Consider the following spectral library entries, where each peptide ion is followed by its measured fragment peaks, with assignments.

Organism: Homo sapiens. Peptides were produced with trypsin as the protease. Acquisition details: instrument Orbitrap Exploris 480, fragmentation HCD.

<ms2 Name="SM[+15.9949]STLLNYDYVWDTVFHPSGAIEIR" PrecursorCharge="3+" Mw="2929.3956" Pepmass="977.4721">
<m_z>136.039 154.050 175.119 227.291 227.299 235.075 242.150 258.108 284.161 288.203 304.096 322.106 387.133 405.143 500.218 518.228 536.239 569.840 614.398 631.313 742.458 814.414 842.472 855.542 863.947 945.480 945.985 950.464 972.136 979.529 1002.993 1084.524 1085.026 1126.597 1127.601 1138.672 1141.547 1142.048 1198.083 1198.590</m_z>
<rel>5 13 7 75 100 17 5 4 7 10 4 6 5 15 6 11 5 7 5 7 12 11 35 8 5 7 10 4 4 12 11 14 26 10 11 10 14 54 10 34</rel>
<ann>"" "" "y1" "" "" "b2" "int(GAI)" "b3-64" "" "y2" "b3-18" "b3" "" "b4-18" "" "b5-18" "b5" "" "" "b6-18" "" "y14^2+" "y8" "" "y15^2+" "y16^2+" "y16^2+ iso1" "" "" "y9" "y17^2+" "y18^2+" "y18^2+ iso1" "y10" "y10 iso1" "" "y19^2+" "" "y20^2+" ""</ann>
</ms2>
Assignment confidence: confident, 99%